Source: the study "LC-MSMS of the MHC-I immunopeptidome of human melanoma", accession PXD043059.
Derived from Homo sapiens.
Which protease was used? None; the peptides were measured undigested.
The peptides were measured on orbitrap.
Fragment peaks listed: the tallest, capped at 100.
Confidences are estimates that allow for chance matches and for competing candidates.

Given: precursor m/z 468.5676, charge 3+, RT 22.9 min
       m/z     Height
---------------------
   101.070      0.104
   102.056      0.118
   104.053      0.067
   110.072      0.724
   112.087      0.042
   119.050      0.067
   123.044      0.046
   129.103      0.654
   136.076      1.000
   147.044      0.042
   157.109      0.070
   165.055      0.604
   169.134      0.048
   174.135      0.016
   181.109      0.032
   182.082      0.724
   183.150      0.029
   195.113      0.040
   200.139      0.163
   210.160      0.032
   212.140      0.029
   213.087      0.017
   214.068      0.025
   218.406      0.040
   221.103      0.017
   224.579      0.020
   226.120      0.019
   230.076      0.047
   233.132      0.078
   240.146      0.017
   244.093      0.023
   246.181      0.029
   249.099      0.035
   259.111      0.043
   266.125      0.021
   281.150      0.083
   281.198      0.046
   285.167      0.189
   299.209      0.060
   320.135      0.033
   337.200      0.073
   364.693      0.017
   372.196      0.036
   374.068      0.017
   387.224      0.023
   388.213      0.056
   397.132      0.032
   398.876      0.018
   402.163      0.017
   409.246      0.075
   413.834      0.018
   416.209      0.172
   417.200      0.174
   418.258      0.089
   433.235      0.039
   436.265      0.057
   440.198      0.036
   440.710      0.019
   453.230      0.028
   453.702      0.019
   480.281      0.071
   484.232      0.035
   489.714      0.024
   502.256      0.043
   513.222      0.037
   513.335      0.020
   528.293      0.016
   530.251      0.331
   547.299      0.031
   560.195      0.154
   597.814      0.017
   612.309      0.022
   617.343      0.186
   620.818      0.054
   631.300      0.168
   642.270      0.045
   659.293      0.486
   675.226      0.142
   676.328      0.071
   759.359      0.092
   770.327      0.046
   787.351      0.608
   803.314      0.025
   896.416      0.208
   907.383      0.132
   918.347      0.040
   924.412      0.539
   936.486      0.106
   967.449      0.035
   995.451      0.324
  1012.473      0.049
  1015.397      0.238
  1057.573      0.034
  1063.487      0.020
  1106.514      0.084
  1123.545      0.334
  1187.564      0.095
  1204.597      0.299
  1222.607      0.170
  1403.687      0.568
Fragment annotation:
Y immonium: 136.076
H immonium: 110.072
y1: 182.082
b6: 787.351
parent: 1403.687
b7: 924.412
b5: 659.293
b9: 1123.545
b4: 530.251
b8: 995.451
b10-H2O: 1204.597
a7: 896.416
b2: 285.167
y5: 617.343
b3: 416.209
b10: 1222.607
a5: 631.300
int AK: 200.139
b7-NH3: 907.383
E immonium: 102.056
Q immonium: 101.070
a6: 759.359
b9-NH3: 1106.514
y2: 281.150
y3: 409.246
int HAK: 337.200
y4: 480.281
M immonium: 104.053
int AKV: 299.209
int HAKV: 436.265
a3: 388.213
b6-NH3: 770.327
b5-NH3: 642.270
a4: 502.256
R-NH3 immonium: 112.087
b4-NH3: 513.222
a8: 967.449
b8-NH3^2: 489.714
int NE: 244.093
int QH: 266.125
b7-H2O^2: 453.702
y6-NH3^2: 364.693
Peptide call: RQMNEQHAKVY
Confidence: firm
Modified residues: none; Matched intensity: 69%; Bond coverage: 9 of 10; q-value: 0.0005; Organism: Homo sapiens; Neutral mass: 1402.681 Da; Residues the ladder does not order: R1-Q2